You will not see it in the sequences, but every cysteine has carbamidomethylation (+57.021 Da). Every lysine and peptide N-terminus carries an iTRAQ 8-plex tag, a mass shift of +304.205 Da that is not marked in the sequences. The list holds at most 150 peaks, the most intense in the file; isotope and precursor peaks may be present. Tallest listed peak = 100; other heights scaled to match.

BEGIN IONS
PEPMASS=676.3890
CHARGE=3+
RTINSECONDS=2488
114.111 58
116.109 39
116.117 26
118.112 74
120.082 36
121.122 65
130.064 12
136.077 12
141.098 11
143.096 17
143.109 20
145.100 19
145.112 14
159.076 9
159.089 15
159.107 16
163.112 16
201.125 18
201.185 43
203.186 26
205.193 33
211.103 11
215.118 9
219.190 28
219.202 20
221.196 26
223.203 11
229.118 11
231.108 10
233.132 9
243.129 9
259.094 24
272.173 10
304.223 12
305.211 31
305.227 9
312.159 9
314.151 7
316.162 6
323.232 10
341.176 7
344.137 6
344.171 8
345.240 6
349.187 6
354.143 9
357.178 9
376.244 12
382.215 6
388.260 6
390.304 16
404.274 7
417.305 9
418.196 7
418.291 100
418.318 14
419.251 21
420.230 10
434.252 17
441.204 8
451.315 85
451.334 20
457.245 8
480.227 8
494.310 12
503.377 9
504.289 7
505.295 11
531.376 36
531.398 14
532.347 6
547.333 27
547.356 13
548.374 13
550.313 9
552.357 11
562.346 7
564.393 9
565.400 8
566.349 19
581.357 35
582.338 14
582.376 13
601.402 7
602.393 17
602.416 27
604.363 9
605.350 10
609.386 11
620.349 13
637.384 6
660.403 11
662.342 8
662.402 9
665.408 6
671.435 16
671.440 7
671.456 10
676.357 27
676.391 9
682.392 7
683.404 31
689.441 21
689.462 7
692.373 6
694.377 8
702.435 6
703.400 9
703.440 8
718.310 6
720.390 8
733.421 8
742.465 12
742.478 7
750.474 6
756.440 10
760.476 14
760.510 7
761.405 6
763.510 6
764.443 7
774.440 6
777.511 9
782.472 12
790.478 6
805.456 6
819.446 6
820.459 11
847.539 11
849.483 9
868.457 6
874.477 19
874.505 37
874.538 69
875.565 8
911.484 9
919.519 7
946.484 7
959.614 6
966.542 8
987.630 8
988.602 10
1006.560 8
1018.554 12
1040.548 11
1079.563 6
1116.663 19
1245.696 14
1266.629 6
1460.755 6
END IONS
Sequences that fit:
#1 LLASANLEEVTMK, probability 99%
Modifications: only the fixed ones; Chemical formula: C75[13C]14H155N21[15N]2O27S; Share of listed intensity explained: 36%; Backbone bonds with an ion: 11 of 12; Observed mass: 2026.145 Da; Order not fixed by the main ion series: T11-M12
Annotated peaks:
mz,ion
114.11,tag reporter
116.11,tag reporter
116.12,tag reporter
118.11,tag reporter
121.12,tag reporter
305.21,intact tag
357.18,int NLE
390.30,a1
418.29,b1
451.32,y1
503.38,a2
531.38,b2
602.42,b3
671.44,b4-18
676.39,prec(3+)
683.40,y3
689.44,b4
742.47,b5-18
760.48,b5
782.47,y4
874.54,b6
959.61,a7
987.63,b7
1040.55,y6
1116.66,b8
1245.70,b9

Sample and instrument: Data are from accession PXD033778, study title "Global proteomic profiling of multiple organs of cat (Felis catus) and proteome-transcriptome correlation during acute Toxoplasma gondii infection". The sample is from Felis catus. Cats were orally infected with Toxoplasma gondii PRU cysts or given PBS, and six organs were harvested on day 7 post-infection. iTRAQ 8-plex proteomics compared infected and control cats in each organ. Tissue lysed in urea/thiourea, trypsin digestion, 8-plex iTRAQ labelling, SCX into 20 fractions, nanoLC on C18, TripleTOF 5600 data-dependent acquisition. Conditions of this sample: time: 7 days post-infection. The protein sample was treated with trypsin for digestion. Acquisition instrument: TripleTOF 5600.